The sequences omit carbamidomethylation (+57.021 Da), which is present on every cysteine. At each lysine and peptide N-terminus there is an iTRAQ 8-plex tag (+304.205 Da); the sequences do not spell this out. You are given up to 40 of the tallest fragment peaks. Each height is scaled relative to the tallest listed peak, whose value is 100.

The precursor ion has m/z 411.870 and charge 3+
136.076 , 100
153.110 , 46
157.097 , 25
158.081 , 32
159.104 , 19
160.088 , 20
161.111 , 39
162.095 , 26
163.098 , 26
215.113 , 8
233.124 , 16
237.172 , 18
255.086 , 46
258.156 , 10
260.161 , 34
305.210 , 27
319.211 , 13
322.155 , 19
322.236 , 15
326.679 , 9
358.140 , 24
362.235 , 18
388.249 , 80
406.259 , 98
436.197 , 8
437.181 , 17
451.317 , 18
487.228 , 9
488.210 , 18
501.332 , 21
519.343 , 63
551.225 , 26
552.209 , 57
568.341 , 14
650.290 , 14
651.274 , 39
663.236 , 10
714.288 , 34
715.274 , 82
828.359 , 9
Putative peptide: TIYDN(+0.98)M(+15.99)R
Confidence in the match: very likely, 95%
Not ruled out: nothing close
Chemical formula: C45[13C]7H84N13[15N]O18S; Monoisotopic mass: 1232.6014 Da; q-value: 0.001; Protein: Iron starvation induced protein (ISIP2A, B7FYL2); Residues: 429-435; Organism: Phaeodactylum tricornutum; Precursor neutral mass: 1232.588 Da; Stretches of unproven order: M6-R7
Peak assignments: 136.076 [immonium Y]; 258.156 [y2-CH4SO]; 322.155 [y2]; 358.140 [y5++]; 406.259 [b1]; 437.181 [y3]; 488.210 [y4-CH4SO]; 501.332 [b2-H2O]; 519.343 [b2]; 552.209 [y4]; 651.274 [y5-CH4SO]; 715.274 [y5]; 828.359 [y6]

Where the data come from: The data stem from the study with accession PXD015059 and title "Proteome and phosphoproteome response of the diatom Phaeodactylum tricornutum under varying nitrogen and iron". Organism of origin: Phaeodactylum tricornutum. Sample conditions: material: cells. The proteins were cleaved with trypsin. MS instrument: LTQ Orbitrap Velos.